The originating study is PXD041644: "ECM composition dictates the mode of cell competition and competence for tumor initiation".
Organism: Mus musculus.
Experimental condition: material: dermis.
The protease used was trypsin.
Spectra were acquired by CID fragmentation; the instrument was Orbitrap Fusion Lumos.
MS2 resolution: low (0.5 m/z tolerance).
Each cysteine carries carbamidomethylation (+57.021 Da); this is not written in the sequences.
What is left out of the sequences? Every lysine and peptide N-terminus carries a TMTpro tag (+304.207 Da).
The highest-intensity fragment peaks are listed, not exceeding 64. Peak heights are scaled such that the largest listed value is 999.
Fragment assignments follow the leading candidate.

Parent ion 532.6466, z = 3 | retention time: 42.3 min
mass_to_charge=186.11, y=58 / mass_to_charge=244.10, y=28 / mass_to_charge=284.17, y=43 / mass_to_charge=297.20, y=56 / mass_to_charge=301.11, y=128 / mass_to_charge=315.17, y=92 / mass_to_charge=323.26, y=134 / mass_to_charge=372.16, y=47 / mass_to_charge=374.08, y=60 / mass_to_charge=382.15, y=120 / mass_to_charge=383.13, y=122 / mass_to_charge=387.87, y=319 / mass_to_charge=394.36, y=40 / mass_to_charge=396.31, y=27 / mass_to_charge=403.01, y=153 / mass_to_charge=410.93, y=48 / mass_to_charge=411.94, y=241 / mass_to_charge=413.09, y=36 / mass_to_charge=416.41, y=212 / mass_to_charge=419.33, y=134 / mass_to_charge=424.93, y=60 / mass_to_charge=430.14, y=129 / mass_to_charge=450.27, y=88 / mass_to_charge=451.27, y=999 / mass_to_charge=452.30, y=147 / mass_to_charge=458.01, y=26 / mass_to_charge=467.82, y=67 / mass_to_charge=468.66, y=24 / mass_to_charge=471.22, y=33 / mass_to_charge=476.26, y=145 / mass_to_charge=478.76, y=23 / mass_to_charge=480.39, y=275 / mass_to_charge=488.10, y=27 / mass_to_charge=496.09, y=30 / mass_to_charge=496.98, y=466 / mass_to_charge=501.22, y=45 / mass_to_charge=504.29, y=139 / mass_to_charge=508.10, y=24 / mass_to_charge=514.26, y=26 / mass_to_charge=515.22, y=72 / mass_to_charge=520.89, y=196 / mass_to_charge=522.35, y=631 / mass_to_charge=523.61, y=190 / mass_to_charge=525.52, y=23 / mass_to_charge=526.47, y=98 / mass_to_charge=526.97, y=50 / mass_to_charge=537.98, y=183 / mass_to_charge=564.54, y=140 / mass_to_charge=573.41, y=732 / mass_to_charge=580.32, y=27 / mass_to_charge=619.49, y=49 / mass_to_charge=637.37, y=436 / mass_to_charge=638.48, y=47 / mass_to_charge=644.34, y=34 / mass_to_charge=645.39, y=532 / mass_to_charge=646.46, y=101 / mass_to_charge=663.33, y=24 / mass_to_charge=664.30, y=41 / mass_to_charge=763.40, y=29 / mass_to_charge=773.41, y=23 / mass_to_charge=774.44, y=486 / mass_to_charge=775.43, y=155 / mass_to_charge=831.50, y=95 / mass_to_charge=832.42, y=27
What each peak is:
451.27	y1 +K
522.35	y2 +A
637.37	y3 +D
383.13	y4^2+ +Q
411.94	y5^2+ +G
476.26	y6^2+ +E
419.33	b1 +N
645.39	b3 +LL
774.44	b4 +E
387.87	b4^2+
831.50	b5 +G
416.41	b5^2+
480.39	b6^2+ +Q
537.98	b7^2+ +D
573.41	b8^2+ +A
564.54	b8-H2O^2+
504.29	a2 or y2-H2O
452.30	y1 isotope
638.48	y3 isotope
646.46	b3 isotope
775.43	b4 isotope
832.42	b5 isotope
Best candidate: NLLEGQDAK
Match confidence: 0.99
Mods: only the fixed ones
Mass error: +0.3 ppm
Share of listed intensity explained: 68%
Bond coverage: 7 of 8
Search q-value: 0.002
Species: Mus musculus
Order not shown by the fragments: none